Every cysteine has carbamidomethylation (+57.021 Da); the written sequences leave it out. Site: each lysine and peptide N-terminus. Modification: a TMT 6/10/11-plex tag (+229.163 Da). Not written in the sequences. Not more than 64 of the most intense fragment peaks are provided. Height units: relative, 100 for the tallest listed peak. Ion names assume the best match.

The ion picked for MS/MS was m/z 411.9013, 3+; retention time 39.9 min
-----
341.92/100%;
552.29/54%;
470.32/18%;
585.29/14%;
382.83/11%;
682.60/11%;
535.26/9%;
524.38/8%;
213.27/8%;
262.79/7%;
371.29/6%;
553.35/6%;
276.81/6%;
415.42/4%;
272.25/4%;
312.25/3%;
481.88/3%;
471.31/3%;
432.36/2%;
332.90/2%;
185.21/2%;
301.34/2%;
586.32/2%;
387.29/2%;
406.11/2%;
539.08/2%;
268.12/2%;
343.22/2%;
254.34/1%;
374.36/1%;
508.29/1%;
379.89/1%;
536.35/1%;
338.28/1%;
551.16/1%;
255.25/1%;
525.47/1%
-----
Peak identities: y2+ +PR at 272.25 | y3+ +V at 371.29 | y4+ +V at 470.32 | y5+ +D at 585.29 | y6+ +P at 682.60 | y6++ at 341.92 | b1+ +A at 301.34 | b2+ +N at 415.42 | b3+ +H at 552.29 | b3++ at 276.81 | b5++ +PD at 382.83 | b6++ +V at 432.36 | b7++ +V at 481.88 | b3-NH3+ at 535.26 | a2+ at 387.29 | a3+ at 524.38 | y4+ iso1 at 471.31 | b3-NH3+ iso1 at 536.35 | b3+ iso1 at 553.35 | y5+ iso1 at 586.32
Best match: ANHPDVVPR - 99%
PTMs: only the fixed ones
Formula: C51[13C]4H89N16[15N]O15
Monoisotopic mass: 1232.6829 Da
Explained intensity: 87%
Backbone bonds with an ion: 7 of 8
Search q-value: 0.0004
Species: Paratrimastix pyriformis
Residues whose order the peaks leave open: P8-R9

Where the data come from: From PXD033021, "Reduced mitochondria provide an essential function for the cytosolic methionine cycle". The sample derives from Paratrimastix pyriformis. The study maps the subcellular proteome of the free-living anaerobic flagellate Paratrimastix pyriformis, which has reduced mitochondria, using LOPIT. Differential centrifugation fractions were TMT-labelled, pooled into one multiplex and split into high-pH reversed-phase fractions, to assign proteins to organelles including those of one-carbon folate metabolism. Sample conditions: material: cells; tmt channels: differential centrifugation subcellular fractions (LOPIT). The proteins underwent trypsin digestion. Fragmentation by CID; spectra measured on Orbitrap Fusion. MS2 resolution: low (0.5 m/z tolerance).